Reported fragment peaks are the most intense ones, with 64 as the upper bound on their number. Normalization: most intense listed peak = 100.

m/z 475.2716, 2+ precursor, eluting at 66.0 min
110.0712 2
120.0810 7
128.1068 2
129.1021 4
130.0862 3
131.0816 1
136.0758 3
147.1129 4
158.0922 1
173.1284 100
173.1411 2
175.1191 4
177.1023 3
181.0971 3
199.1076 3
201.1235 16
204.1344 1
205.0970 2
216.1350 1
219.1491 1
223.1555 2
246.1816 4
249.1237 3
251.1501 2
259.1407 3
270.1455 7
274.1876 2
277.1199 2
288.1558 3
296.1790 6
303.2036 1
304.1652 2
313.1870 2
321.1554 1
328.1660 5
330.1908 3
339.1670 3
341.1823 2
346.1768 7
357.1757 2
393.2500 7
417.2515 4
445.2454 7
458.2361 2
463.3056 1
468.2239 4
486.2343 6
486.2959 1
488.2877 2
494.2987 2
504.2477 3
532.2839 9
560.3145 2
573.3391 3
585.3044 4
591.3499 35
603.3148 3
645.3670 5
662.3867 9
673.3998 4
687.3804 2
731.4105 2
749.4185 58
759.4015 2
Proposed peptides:
- SLSAPTFVK - 99%
Protein: Lysine--tRNA ligase 1 (lysS1, P9WFU9); Protein positions: 383-391
Peak annotations: {"120.0810": "immonium F", "129.1021": "y1-H2O", "130.0862": "y1-NH3", "147.1129": "y1", "173.1284": "a2", "181.0971": "int. PT-H2O", "199.1076": "int. PT", "201.1235": "b2", "246.1816": "y2", "249.1237": "int. TF", "270.1455": "b3-H2O", "288.1558": "b3", "296.1790": "y5++", "328.1660": "int. PTF-H2O", "341.1823": "b4-H2O", "346.1768": "int. PTF", "357.1757": "int. SAPT", "393.2500": "y3", "445.2454": "int. PTFV", "494.2987": "y4", "573.3391": "y5-H2O", "591.3499": "y5", "645.3670": "y6-NH3", "662.3867": "y6", "731.4105": "y7-H2O", "749.4185": "y7"}

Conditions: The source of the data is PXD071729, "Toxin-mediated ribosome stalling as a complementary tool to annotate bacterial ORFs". Sample organism: Mycobacterium tuberculosis H37Rv. Protease used: trypsin. Recorded on Orbitrap Eclipse.